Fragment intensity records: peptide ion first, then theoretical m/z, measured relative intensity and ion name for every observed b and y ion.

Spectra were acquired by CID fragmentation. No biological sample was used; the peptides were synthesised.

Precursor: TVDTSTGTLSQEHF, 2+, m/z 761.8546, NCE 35
    647.278=100 y5
    918.432=52 y8
    662.299=45 b7
    1019.479=44 y9
    679.315=35 b13++
    1322.586=34 y12
    861.410=24 y7
    876.431=19 b9
    1106.511=18 y10
    432.188=16 y3
    417.198=13 b4
    560.246=13 y4
    1207.559=13 y11
    1091.521=8 b11
    303.145=6 y2
    711.331=6 y13++
    963.463=6 b10
    316.150=5 b3
    504.230=5 b5
    605.278=5 b6
    431.209=2 y7++
    604.283=2 y11++
    1220.564=2 b12

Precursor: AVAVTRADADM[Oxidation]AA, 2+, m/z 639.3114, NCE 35
    594.788=100 b12++
    559.269=69 b11++
    855.468=32 b9
    784.431=16 b8
    423.154=15 y4
    937.404=15 y9
    554.259=13 y11++
    598.367=13 b6
    970.495=13 b10
    494.192=7 y5
    609.218=7 y6
    341.218=6 b4
    603.793=6 y12++
    669.404=6 b7
    680.256=6 y7
    1107.510=6 y11
    1117.531=6 b11
    836.357=5 y8
    1036.473=4 y10
    242.150=2 b3
    308.127=2 y3

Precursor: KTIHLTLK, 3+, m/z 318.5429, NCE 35
    413.263=100 y7++
    237.668=38 y4++
    240.650=38 b4++
    361.245=38 y3
    474.329=38 y4
    362.739=25 y6++
    404.258=25 b7++
    297.192=12 b5++
    480.293=12 b4

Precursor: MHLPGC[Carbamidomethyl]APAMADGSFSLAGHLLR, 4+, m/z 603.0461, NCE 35
    548.284=100 y16+++
    821.922=58 y16++
    672.357=24 y13++
    737.877=23 y14++
    767.333=20 b7
    384.170=16 b7++
    636.838=15 y12++
    468.215=11 b9++
    533.735=11 b10++
    571.963=9 y17+++
    569.254=8 b11++
    773.396=8 y15++
    579.325=6 y11++
    338.535=5 y9+++
    432.696=5 b8++
    492.254=5 y14+++
    676.664=4 y20+++
    696.296=4 b6
    935.423=3 b9
    382.191=2 b3
    433.764=2 y8++
    507.298=2 y9++
    536.265=2 b5
    550.814=2 y10++
    595.367=2 y5
    655.278=2 b13++
    714.359=2 y21+++
    857.441=2 y17++
    348.651=1 b6++
    626.767=1 b12++
    698.794=1 b14++
    936.416=1 b19++

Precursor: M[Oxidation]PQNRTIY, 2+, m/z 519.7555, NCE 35
    429.219=100 b7++
    373.154=31 b3
    666.357=17 y5
    794.416=17 y6
    182.081=16 y1
    857.430=16 b7
    744.346=13 b6
    397.711=8 y6++
    245.095=7 b2
    446.238=6 y7++
    891.468=6 y7
    295.165=5 y2
    643.298=5 b5
    552.314=3 y4
    322.153=2 b5++

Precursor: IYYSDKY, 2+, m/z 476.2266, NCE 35
    675.298=100 y5
    277.155=37 b2
    182.081=16 y1
    770.372=16 b6
    512.235=12 y4
    385.690=10 b6++
    440.218=8 b3
    838.362=7 y6
    642.277=5 b5
    310.176=3 y2
    419.685=2 y6++
    425.203=2 y3
    527.250=1 b4

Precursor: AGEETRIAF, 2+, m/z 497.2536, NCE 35
    828.421=100 b8
    488.199=98 b5
    414.714=71 b8++
    644.300=51 b6
    757.384=49 b7
    607.356=39 y5
    461.735=38 y8++
    166.086=30 y1
    237.123=23 y2
    736.399=23 y6
    433.224=21 y7++
    258.108=11 b3
    387.151=11 b4
    506.309=11 y4
    379.196=10 b7++
    350.207=8 y3
    368.703=3 y6++
    865.441=3 y7
    322.654=2 b6++

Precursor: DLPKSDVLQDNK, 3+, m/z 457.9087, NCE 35
    572.304=100 y10++
    504.241=16 y4
    755.393=13 b7
    229.118=11 b2
    434.742=11 b8++
    309.166=7 y5++
    617.325=5 y5
    376.183=4 y3
    378.200=3 b7++
    498.772=3 b9++
    252.624=2 y4++
    656.325=2 b6
    261.156=1 y2